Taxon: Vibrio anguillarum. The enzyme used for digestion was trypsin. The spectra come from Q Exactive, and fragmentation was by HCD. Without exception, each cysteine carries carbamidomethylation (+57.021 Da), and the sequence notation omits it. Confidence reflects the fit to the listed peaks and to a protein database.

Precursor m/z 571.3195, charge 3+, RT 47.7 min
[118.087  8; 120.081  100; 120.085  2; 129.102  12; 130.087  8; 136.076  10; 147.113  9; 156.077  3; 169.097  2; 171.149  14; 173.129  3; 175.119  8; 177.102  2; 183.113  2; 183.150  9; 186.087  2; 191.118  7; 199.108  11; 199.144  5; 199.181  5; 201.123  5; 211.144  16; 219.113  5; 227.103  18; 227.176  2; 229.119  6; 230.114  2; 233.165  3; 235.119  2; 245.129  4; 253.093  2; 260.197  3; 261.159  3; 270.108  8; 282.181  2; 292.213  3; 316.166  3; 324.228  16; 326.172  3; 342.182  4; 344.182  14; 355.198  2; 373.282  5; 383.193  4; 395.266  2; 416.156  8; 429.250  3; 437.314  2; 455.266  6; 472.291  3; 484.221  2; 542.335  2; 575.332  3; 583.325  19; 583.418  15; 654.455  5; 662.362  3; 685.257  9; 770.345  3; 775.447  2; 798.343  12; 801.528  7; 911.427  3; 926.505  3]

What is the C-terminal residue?
The residue is lysine (K).

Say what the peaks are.
147.113,y1
260.197,y2
373.282,y3
583.418,y5
292.213,y5²⁺
654.455,y6
801.528,y7
416.156,b3
685.257,b6
798.343,b7
911.427,b8
129.102,y1-H2O
130.087,y1-NH3
770.345,a7
169.097,AP internal
183.150,PL-CO internal
191.118,FA-CO internal
199.181,LI-CO internal
201.123,DL-CO internal
211.144,PL internal
219.113,FA internal
227.176,LI internal
229.119,DL internal
233.165,IF-CO internal
235.119,HP internal
253.093,DH internal
261.159,IF internal
270.108,PGD internal
282.181,APL internal
316.166,FAP internal
324.228,PLL internal
383.193,PGDL internal
395.266,APLL internal
429.250,IFAP internal
437.314,PLLL internal
120.081,immonium F
136.076,immonium Y

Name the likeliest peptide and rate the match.
YDHPGDLIFAPLLLK (0.99)

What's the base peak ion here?
You are looking at immonium F at m/z 120.081, which corresponds to the immonium ion of phenylalanine.